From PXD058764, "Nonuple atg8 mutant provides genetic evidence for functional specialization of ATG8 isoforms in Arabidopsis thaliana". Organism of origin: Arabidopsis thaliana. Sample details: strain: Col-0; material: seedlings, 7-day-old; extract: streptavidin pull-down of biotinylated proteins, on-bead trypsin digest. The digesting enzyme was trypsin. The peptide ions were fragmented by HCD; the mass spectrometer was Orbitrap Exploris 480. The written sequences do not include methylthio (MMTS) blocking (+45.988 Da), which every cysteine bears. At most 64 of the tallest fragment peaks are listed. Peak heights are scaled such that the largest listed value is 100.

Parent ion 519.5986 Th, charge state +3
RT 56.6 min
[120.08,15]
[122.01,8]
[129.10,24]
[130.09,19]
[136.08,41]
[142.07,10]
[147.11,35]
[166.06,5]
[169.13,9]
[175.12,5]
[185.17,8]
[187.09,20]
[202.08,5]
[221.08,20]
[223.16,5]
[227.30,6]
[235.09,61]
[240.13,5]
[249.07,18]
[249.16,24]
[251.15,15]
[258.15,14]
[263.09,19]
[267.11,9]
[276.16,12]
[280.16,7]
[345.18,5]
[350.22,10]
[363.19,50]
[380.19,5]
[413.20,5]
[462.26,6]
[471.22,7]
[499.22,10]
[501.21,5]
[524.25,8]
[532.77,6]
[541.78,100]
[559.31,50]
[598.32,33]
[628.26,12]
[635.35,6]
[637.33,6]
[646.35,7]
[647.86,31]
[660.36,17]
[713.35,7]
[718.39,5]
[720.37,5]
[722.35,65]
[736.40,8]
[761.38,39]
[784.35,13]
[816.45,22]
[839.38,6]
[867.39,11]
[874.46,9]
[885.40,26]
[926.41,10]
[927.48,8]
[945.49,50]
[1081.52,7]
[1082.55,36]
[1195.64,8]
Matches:
1. LCVLHEK(fo)TPVSEK, strong
Monoisotopic mass: 1555.7738 Da | Precursor error: +0.1 ppm | Bonds covered: 12 of 12 | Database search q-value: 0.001 | Neutral mass: 1555.774 Da
Interpreted peaks:
y(1) +K: 147.11
y(2) +E: 276.16
y(3) +S: 363.19
y(4) +V: 462.26
y(5) +P: 559.31
y(5)^2: 280.16
y(6) +T: 660.36
y(7) +K(fo): 816.45
y(8) +E: 945.49
y(9) +H: 1082.55
y(9)^2: 541.78
y(10) +L: 1195.64
y(10)^2: 598.32
y(11)^2 +V: 647.86
y(12)^2 +C: 722.35
b(2) +LC: 263.09
y(1)-18: 129.10
y(1)-17: 130.09
y(2)-18: 258.15
y(3)-18: 345.18
y(8)-18: 927.48
y(9)-18^2: 532.77
y(12)-18^2: 713.35
a(2): 235.09
int. CV-28: 221.08
int. LH-28: 223.16
int. CV: 249.07
int. LH: 251.15
int. HE: 267.11
int. VLH: 350.22
int. LHE: 380.19
int. PVSE: 413.20
int. CVLH: 499.22
int. HEK(fo)T: 524.25